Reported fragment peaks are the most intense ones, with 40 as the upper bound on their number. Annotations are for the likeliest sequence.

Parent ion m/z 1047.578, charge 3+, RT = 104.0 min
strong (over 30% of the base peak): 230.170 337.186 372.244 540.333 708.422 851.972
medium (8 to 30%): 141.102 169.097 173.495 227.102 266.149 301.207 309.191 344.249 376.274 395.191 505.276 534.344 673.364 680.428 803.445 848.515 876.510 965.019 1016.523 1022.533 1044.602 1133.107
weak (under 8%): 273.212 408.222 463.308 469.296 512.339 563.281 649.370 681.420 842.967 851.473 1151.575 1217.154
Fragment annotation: y1 at 376.274; y2 at 463.308; y3 at 534.344; y4 at 649.370; y7 at 1022.533; y8 at 1151.575; y10^2 at 803.445; y11^2 at 851.972; y13^2 at 965.019; y17^2 at 1133.107; y19^2 at 1217.154; b1 at 301.207; b2 at 372.244; b3 at 469.296; b4 at 540.333; b6 at 708.422; b8 at 876.510; b10 at 1044.602; y11-18^2 at 842.967; a1 at 273.212; a2 at 344.249; a4 at 512.339; a6 at 680.428; a8 at 848.515; internal-AP-28 at 141.102; internal-AP at 169.097; internal-PE at 227.102; internal-PAP at 266.149; internal-APAP at 337.186; internal-PAPE at 395.191; internal-PAPAPA at 505.276; internal-PAPAPE at 563.281; intact tag at 230.170
Suggested sequence: (+229.16)-AAPAPAPAPAPAPEPPK(+229.16)EPEFDASK(+229.16) - 99%
PTMs: a TMT 6/10/11-plex tag on the N-terminus, a TMT 6/10/11-plex tag on K17 and a TMT 6/10/11-plex tag on K25
Calculated monoisotopic mass: 3139.7162 Da
Matched intensity: 90%
Bonds covered: 16 of 24
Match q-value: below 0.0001
Observed mass: 3139.712 Da
Order not fixed by the main ion series: P5-A6, P7-A8, P9-A10, P11-A12, P13-E14, P16-K17, P19-F21

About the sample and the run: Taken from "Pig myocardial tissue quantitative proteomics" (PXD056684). Sample from Sus scrofa domesticus. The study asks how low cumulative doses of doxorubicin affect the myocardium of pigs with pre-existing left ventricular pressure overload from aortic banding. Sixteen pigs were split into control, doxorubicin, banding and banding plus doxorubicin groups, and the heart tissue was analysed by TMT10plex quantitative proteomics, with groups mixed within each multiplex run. Sample conditions: strain: Large White; material: myocardial tissue. Enzyme: trypsin. Instrument = Orbitrap Fusion; fragmentation = HCD.